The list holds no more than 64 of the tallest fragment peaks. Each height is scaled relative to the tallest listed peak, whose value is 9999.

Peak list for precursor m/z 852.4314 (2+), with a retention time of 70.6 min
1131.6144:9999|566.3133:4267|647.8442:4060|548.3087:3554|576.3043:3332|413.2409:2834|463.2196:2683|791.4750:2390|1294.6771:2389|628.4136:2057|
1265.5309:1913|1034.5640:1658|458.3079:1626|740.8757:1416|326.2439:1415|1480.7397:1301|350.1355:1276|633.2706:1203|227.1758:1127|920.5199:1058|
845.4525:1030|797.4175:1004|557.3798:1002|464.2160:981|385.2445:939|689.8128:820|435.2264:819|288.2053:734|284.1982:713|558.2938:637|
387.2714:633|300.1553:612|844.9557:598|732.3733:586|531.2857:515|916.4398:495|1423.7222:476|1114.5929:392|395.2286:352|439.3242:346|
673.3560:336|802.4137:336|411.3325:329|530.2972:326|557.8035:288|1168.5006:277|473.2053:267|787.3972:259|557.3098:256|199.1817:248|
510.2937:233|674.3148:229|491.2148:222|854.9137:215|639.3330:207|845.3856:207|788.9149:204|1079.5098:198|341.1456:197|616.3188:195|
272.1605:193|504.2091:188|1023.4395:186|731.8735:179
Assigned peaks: 464.2160 y4 | 1265.5309 y11 | 633.2706 y11++ | 689.8128 y12++ +I | 227.1758 b2 +IL | 326.2439 b3 +V | 439.3242 b4 +I | 199.1817 a2 | 411.3325 a4
Possible peptides:
* ILVIPDDETMLSSDR	0.90
PTMs: none | Share of listed intensity explained: 12% | Bond coverage: 4 of 14 | Observed mass: 1702.848 Da | Residues whose order the peaks leave open: P5-L11, S12-R15

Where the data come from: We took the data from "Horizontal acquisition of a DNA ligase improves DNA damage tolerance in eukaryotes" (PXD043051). The sample was sourced from Adineta vaga. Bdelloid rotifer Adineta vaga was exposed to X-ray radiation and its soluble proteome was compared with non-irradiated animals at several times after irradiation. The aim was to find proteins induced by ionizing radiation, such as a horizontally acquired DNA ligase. Sample conditions: material: whole animal soluble protein extract. Protease used: trypsin. The experiment used timsTOF Pro as its mass spectrometer.